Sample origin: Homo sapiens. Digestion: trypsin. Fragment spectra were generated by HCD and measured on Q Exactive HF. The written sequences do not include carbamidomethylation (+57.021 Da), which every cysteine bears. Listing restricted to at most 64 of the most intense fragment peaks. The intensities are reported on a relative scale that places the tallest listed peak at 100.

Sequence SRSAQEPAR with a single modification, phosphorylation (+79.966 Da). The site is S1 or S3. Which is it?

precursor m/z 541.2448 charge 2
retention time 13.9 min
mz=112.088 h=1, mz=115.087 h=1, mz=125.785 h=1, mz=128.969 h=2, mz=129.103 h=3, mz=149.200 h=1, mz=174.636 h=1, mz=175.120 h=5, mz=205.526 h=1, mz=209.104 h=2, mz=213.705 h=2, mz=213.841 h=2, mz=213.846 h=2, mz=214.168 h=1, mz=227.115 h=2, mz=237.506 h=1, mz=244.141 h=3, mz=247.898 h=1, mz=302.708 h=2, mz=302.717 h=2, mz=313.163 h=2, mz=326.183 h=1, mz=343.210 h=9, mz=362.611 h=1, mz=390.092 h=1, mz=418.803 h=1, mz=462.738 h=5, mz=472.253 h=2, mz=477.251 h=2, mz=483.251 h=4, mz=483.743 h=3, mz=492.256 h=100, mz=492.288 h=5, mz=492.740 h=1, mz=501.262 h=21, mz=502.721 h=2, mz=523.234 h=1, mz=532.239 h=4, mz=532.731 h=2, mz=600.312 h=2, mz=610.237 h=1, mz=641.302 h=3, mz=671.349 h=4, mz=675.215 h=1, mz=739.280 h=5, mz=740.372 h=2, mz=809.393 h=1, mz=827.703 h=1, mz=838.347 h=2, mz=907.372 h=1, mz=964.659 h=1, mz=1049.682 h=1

The site is S3, that is, SRS[+79.9663]AQEPAR. A fit to b2 at 244.141 and y7 at 838.347 is obtained with S3 and not with S1.

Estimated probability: 99%
Marked peaks: 112.088 [R-17 immonium] | 175.120 [y1] | 227.115 [b2-17] | 244.141 [b2] | 313.163 [b3-98] | 326.183 [y3-17] | 343.210 [y3] | 472.253 [y4] | 492.256 [parent-98^2] | 532.239 [parent-18^2] | 532.731 [parent-17^2] | 600.312 [y5] | 610.237 [b5] | 641.302 [b6-98] | 671.349 [y6] | 739.280 [b6] | 740.372 [y7-98] | 809.393 [b8-98] | 838.347 [y7] | 907.372 [b8]